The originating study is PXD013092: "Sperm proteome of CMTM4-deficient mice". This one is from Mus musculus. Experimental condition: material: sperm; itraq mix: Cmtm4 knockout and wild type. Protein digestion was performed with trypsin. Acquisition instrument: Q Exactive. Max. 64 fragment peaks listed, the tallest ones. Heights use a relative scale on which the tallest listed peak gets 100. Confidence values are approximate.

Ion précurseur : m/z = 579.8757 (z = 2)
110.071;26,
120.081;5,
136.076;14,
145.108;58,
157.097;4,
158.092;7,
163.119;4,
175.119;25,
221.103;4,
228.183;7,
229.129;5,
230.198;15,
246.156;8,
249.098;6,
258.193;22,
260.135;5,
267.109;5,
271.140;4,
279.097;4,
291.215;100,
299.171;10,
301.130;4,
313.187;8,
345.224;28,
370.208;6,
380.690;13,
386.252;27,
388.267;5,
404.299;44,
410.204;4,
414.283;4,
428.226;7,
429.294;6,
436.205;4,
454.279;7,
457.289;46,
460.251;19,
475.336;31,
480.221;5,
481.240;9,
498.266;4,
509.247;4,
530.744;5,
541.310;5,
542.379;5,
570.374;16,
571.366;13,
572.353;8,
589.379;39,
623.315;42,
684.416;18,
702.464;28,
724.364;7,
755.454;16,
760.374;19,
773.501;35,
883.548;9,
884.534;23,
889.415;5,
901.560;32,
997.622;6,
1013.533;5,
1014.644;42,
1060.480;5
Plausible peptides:
1) (itraq4)-IQALNALK(itraq4) [0.99]
Elemental formula: C47[13C]6H95N13[15N]2O13; Precursor mass error: -0.6 ppm; Cleavages seen: 7 of 7; Observed mass: 1157.737 Da; Order taken from the database: none
Peak identities: 291.215 = y(1), 145.108 = intact tag, 457.289 = b(3), 404.299 = y(2), 589.379 = y(4), 773.501 = y(6), 901.560 = y(7), 475.336 = y(3), 702.464 = y(5), 386.252 = b(2), 884.534 = y(7)-NH3, 258.193 = b(1), 684.416 = b(5), 570.374 = b(4), 755.454 = b(6), 230.198 = a(1), 571.366 = parent-NH3 2+, 299.171 = ALN internal, 313.187 = QAL internal, 572.353 = y(4)-NH3, 370.208 = ALNA internal, 429.294 = a(3), 542.379 = a(4)